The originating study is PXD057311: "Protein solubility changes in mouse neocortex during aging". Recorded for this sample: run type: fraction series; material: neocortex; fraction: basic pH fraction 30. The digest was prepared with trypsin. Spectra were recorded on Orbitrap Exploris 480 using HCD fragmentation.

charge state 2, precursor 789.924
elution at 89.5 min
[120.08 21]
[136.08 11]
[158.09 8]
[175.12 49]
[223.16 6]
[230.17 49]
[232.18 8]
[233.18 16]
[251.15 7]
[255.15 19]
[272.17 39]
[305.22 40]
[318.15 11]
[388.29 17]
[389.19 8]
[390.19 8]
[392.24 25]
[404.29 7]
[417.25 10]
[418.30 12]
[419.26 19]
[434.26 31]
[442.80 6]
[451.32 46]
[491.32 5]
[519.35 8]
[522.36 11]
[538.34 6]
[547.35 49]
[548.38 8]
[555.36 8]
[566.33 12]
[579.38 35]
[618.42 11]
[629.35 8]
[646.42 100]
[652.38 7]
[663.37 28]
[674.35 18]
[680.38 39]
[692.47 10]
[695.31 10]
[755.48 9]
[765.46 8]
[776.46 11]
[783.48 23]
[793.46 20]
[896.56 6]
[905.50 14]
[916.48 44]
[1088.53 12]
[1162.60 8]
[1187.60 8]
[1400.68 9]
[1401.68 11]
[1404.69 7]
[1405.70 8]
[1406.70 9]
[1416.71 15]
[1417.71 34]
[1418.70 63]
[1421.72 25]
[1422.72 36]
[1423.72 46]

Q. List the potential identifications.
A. [TMTpro]-SVGDIEQELER (confidence 99%)

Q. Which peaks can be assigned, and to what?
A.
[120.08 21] n/a
[136.08 11] n/a
[158.09 8] y1-NH3
[175.12 49] y1
[223.16 6] n/a
[230.17 49] n/a
[232.18 8] n/a
[233.18 16] n/a
[251.15 7] n/a
[255.15 19] n/a
[272.17 39] n/a
[305.22 40] tag ion
[318.15 11] n/a
[388.29 17] n/a
[389.19 8] n/a
[390.19 8] n/a
[392.24 25] n/a
[404.29 7] n/a
[417.25 10] y3
[418.30 12] n/a
[419.26 19] n/a
[434.26 31] n/a
[442.80 6] n/a
[451.32 46] n/a
[491.32 5] b2
[519.35 8] n/a
[522.36 11] n/a
[538.34 6] n/a
[547.35 49] n/a
[548.38 8] n/a
[555.36 8] n/a
[566.33 12] n/a
[579.38 35] n/a
[618.42 11] n/a
[629.35 8] n/a
[646.42 100] n/a
[652.38 7] n/a
[663.37 28] b4
[674.35 18] y5
[680.38 39] n/a
[692.47 10] n/a
[695.31 10] n/a
[755.48 9] n/a
[765.46 8] n/a
[776.46 11] b5
[783.48 23] n/a
[793.46 20] n/a
[896.56 6] n/a
[905.50 14] b6
[916.48 44] y7
[1088.53 12] y9
[1162.60 8] b8
[1187.60 8] y10
[1400.68 9] n/a
[1401.68 11] n/a
[1404.69 7] n/a
[1405.70 8] n/a
[1406.70 9] n/a
[1416.71 15] n/a
[1417.71 34] n/a
[1418.70 63] n/a
[1421.72 25] n/a
[1422.72 36] n/a
[1423.72 46] n/a